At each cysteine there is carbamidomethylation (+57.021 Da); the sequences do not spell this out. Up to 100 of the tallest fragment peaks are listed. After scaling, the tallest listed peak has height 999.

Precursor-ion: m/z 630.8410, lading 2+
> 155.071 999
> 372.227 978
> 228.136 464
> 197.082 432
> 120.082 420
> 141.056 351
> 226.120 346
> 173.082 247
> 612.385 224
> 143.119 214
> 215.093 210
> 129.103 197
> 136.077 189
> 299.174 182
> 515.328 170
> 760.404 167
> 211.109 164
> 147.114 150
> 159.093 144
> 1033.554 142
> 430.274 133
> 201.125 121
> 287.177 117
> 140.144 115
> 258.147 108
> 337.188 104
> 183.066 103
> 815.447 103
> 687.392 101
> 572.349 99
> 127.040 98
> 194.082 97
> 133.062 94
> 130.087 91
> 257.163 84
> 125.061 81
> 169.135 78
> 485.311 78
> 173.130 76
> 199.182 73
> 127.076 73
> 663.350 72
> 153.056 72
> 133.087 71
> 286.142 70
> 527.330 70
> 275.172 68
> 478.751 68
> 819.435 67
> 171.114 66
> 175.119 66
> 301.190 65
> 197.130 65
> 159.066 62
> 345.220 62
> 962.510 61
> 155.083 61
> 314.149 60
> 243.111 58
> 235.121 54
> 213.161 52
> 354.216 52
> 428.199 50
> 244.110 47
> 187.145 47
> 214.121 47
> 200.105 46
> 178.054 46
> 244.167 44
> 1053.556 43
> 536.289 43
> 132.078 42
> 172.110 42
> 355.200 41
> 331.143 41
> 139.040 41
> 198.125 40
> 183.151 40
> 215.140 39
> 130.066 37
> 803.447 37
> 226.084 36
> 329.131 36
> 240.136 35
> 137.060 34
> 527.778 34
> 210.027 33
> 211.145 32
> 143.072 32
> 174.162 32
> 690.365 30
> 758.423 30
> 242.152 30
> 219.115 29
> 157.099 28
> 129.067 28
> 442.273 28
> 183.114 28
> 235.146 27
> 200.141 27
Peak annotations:
372.23,y3
228.14,b2
120.08,immonium F
129.10,y1-H2O
299.17,b3
211.11,b2-NH3
147.11,y1
159.09,immonium W
1033.55,y9
258.15,y2-NH3
815.45,y7
572.35,y5
130.09,y1-NH3
257.16,y2-H2O
485.31,y4
275.17,y2
962.51,y8
354.22,y3-H2O
355.20,y3-NH3
331.14,int(GWS)
758.42,y6
200.14,a2
Putative peptide: VQAFGWSLPQK (prob. 99%)
Modifications: none
Formula: C60H89N15O15
Theoretical neutral mass: 1259.6663 Da
Matched intensity: 33%
Cleavages seen: 9 of 10

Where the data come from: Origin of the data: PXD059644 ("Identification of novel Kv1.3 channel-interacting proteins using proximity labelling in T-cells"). The sample was prepared from Homo sapiens. Sample details: strain: Jurkat clone E6-1; material: cells; medium: RPMI-1640 with 10% FBS. Protein digestion was performed with trypsin. Measurements were performed with Q Exactive as the instrument. Multiply charged fragments may be listed at their singly charged m/z, since the data were charge-deconvoluted.